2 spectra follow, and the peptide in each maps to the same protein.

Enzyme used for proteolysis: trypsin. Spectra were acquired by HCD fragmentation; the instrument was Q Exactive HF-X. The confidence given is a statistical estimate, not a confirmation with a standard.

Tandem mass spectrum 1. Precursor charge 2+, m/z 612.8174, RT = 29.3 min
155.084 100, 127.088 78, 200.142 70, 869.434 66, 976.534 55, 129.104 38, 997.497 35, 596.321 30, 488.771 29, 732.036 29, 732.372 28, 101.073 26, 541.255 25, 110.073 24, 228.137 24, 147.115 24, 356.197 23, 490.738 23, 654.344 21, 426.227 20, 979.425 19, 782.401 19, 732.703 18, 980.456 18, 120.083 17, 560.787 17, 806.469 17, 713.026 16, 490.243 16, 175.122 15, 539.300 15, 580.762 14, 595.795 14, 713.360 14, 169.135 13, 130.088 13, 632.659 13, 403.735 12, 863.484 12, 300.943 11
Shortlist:
1. NLQSQIDNHR, probability 99%
Peak labels: 101.073 [imm Q] | 110.073 [imm H] | 175.122 [y1] | 200.142 [a2] | 228.137 [b2] | 356.197 [b3] | 426.227 [y3] | 490.243 [y8-H2O++] | 490.738 [y8-NH3++] | 541.255 [y4] | 654.344 [y5] | 782.401 [y6] | 869.434 [y7] | 997.497 [y8]

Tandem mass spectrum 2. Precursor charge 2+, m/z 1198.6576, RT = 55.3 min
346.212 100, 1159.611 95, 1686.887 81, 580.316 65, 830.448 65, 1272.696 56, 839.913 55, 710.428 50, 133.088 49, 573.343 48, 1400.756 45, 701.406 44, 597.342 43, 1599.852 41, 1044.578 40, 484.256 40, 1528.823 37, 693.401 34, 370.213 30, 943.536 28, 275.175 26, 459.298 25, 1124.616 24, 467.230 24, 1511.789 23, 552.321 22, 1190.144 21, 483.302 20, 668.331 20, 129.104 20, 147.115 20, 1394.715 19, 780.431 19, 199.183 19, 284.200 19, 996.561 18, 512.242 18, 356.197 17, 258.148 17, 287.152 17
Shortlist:
1. LIGAQNLSAQQIDTLEQNIAQK, probability 99%
Peak labels: 129.104 [y1-H2O] | 147.115 [y1] | 199.183 [a2] | 258.148 [y2-NH3] | 275.175 [y2] | 284.200 [b3] | 346.212 [y3] | 356.197 [QNL internal] | 370.213 [QQI internal] | 459.298 [y4] | 483.302 [b5] | 573.343 [y5] | 580.316 [b6-NH3] | 597.342 [b6] | 693.401 [b7-NH3] | 701.406 [y6] | 710.428 [b7] | 780.431 [b8-NH3] | 830.448 [y7] | 943.536 [y8] | 996.561 [b10] | 1044.578 [y9] | 1124.616 [b11] | 1159.611 [y10] | 1190.144 [precursor-NH3++] | 1272.696 [y11] | 1400.756 [y12] | 1511.789 [y13-NH3] | 1528.823 [y13] | 1599.852 [y14] | 1686.887 [y15]

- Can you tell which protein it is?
  Chromosome partition protein Smc (smc, A0A9Q3SZ95, Leuconostoc gasicomitatum).

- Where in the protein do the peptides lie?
  LIGAQNLSAQQIDTLEQNIAQK (300-321), NLQSQIDNHR (374-383).

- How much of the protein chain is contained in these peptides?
  Residue count: 32 covered of 1184 total (3%).